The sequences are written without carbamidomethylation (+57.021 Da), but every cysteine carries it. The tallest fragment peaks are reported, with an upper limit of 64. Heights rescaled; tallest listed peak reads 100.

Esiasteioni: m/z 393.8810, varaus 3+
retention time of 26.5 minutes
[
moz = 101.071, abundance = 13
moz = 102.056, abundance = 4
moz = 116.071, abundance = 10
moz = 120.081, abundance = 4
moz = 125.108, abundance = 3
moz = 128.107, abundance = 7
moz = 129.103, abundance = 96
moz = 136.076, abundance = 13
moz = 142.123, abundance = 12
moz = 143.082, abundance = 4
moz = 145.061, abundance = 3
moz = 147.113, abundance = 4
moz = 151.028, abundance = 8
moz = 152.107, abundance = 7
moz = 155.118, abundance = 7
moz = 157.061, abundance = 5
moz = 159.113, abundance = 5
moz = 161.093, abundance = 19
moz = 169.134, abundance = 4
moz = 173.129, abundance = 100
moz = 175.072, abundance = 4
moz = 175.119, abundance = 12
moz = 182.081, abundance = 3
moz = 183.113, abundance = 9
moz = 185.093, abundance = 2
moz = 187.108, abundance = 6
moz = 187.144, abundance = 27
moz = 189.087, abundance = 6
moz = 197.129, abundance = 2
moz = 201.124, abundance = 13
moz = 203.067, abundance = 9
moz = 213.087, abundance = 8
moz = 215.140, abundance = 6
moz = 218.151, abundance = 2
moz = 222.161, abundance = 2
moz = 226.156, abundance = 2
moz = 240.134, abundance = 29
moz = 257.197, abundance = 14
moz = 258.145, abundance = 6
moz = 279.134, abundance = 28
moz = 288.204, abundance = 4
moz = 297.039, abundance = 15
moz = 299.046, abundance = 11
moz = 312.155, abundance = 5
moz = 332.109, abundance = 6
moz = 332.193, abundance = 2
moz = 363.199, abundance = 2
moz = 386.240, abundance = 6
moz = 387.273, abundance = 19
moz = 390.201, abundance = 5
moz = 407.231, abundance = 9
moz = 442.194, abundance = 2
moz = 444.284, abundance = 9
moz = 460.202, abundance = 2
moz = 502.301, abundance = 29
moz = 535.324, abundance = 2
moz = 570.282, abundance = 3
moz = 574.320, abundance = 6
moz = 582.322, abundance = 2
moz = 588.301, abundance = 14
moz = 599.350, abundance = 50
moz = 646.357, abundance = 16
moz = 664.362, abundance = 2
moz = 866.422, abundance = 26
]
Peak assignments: 182.081 [y1], 279.134 [y2], 407.231 [y3], 535.324 [y4], 664.362 [y5], 390.201 [y6^2], 866.422 [y7], 215.140 [b2], 646.357 [y5-18], 197.129 [b2-18], 187.144 [a2], 102.056 [E immonium], 136.076 [Y immonium]
Likeliest peptide: LTVSDEKKPY, high
Precursor error: +2.4 ppm; Explained intensity: 19%; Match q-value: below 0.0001; From protein: Large ribosomal subunit protein bL34 (rpmH, A0A0B7GSJ0); Neutral mass: 1178.621 Da; Residues the ladder does not order: L1-T2

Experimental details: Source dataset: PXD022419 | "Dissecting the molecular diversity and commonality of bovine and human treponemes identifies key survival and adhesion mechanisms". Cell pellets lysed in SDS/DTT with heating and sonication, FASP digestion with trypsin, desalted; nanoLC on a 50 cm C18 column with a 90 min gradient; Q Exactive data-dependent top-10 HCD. Sample details: material: cell pellet. Digestion protease: trypsin. MS used: Q Exactive.